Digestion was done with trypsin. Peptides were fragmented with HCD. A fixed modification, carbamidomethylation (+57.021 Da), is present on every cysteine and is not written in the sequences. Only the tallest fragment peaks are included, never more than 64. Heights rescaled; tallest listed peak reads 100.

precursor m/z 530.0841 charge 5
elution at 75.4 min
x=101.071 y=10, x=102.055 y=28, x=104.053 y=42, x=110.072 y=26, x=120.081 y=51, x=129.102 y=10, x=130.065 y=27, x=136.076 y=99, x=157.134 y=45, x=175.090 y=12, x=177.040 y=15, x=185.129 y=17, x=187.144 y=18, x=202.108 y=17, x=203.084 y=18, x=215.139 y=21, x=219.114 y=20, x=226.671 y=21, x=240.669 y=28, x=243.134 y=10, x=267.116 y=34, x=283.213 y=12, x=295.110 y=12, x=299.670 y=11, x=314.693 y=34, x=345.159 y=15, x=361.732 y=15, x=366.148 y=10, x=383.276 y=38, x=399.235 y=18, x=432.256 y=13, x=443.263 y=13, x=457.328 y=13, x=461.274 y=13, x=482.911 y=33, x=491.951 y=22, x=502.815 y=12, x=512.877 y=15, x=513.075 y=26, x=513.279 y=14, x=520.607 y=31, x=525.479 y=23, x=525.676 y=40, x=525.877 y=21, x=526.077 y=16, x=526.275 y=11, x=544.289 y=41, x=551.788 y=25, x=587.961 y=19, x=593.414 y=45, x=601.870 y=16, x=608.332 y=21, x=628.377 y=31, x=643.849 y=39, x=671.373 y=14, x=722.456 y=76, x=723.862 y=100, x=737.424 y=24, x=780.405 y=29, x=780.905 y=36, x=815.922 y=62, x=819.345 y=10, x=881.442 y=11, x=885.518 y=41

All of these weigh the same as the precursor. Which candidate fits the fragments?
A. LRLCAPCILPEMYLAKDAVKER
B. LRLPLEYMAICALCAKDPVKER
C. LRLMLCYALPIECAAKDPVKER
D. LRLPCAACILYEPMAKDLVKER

B - LRLPLEYMAICALCAKDPVKER. b and y ion matches: 2 for A, 21 for B, 4 for C and 3 for D.

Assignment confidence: firm, 99%
Peaks accounted for: 102.055 = immonium E, 104.053 = immonium M, 136.076 = immonium Y, 157.134 = internal AI-CO, 175.090 = internal MA-CO, 185.129 = internal AI, 203.084 = internal MA, 215.139 = internal LE-CO, 240.669 = b4^2+, 243.134 = internal LE, 267.116 = internal YM-CO, 295.110 = internal YM, 314.693 = y5^2+, 345.159 = internal AIC, 361.732 = b6^2+, 366.148 = internal YMA, 383.276 = b3, 432.256 = y3, 443.263 = b7^2+, 482.911 = y12^3+, 520.607 = y13^3+, 544.289 = y14^3+, 551.788 = y9^2+, 587.961 = y15^3+, 593.414 = b5, 608.332 = y10^2+, 628.377 = y5, 643.849 = y11^2+, 722.456 = b6, 723.862 = y12^2+, 780.405 = y13^2+, 780.905 = y13^2+ iso1, 815.922 = y14^2+, 881.442 = y15^2+, 885.518 = b7